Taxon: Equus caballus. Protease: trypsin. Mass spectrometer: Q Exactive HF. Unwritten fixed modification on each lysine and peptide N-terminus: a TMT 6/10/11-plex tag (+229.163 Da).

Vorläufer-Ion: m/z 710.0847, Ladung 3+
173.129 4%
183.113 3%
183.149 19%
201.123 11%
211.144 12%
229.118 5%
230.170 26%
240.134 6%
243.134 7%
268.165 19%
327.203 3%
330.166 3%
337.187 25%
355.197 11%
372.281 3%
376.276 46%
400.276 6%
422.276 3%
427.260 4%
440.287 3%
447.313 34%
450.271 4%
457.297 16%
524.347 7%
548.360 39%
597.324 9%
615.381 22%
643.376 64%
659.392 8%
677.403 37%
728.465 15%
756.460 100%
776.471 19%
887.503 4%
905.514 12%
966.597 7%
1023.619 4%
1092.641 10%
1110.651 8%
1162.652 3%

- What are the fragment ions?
  756.460  b5
643.376  b4
376.276  y1
548.360  y3
677.403  y4
447.313  y2
230.170  tag ion
615.381  a4
776.471  y5
183.149  int IP-CO
268.165  int PLG
457.297  b3
728.465  a5
211.144  int IP
905.514  y6
355.197  int PLGS
201.123  int SL
1092.641  b9-H2O
597.324  int PLGSLE
659.392  y4-H2O
1110.651  b9
243.134  int LE
966.597  b7
400.276  b2
229.118  int EV
173.129  int SL-CO
887.503  y6-H2O
1023.619  b8
183.113  int SL-H2O
372.281  a2
1162.652  y9
330.166  int SLE

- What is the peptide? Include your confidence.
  {"GIGWIPLGSLEVETAK": "near certain"}

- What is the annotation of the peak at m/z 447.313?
  Peak at m/z 447.313, assigned y2: the last 2 residues (AK), charge 1+.